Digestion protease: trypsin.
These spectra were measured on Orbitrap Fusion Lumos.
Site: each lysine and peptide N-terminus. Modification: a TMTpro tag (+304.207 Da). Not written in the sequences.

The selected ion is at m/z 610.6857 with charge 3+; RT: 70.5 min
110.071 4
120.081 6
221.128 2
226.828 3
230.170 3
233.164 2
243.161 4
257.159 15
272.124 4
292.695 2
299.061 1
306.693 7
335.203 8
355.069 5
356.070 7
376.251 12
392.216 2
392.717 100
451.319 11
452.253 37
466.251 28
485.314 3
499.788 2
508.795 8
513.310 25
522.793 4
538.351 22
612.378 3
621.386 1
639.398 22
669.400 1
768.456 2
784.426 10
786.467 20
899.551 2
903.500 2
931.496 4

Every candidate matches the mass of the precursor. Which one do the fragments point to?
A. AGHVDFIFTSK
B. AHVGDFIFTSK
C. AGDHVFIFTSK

Final answer: B, AHVGDFIFTSK. Count the b and y ions that match: 13 for A, 17 for B and 11 for C.

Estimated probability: 99%
What each peak is: 110.071: imm(H); 120.081: imm(F); 257.159: b2(2+); 272.124: int. VGD; 306.693: b3(2+); 335.203: b4(2+); 376.251: b1; 392.717: b5(2+); 451.319: y1; 466.251: b6(2+); 485.314: a2; 513.310: b2; 522.793: b7(2+); 538.351: y2; 612.378: b3; 621.386: y3-H2O; 639.398: y3; 669.400: b4; 768.456: y4-H2O; 784.426: b5; 786.467: y4; 899.551: y5; 903.500: a6; 931.496: b6